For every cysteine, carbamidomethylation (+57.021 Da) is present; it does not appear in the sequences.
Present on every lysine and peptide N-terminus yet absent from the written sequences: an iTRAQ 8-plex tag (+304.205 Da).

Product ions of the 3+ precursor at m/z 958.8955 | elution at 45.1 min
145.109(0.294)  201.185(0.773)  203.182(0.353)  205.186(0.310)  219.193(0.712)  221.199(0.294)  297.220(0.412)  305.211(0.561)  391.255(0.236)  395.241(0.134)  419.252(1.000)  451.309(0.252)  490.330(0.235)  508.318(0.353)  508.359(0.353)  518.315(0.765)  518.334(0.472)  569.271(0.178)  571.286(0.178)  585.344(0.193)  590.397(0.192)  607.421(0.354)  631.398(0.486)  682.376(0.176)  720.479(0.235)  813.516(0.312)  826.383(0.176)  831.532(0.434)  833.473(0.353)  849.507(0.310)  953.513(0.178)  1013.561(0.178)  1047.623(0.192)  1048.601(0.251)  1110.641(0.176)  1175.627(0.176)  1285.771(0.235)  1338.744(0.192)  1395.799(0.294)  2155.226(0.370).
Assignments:
y1 +K	451.309
y4 +LVG	720.479
y7 +FNE	1110.641
y9 +EV	1338.744
y10 +G	1395.799
b1 +N	419.252
b2 +V	518.315
b3 +L	631.398
b5 +SL	831.532
b10^2	833.473
b13^2 +VFN	1013.561
b14 +E	2155.226
b5-H2O	813.516
b16-NH3^2	1175.627
a1	391.255
a2	490.330
intact tag	305.211
Candidates:
1. NVLSLTDKGEVFNELVGK	0.99
PTMs: only the fixed ones
Monoisotopic mass: 2873.6630 Da
Precursor mass error: +0.6 ppm
Share of listed intensity explained: 47%
Backbone bonds with an ion: 11 of 17
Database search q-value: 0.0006
Species: Felis catus
Precursor neutral mass: 2873.665 Da

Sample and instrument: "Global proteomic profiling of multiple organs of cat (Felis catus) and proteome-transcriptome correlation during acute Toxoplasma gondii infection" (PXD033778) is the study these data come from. Sampled organism(s): Felis catus. Conditions of this sample: time: 7 days post-infection. Protease used: trypsin. MS/MS acquired on TripleTOF 5600.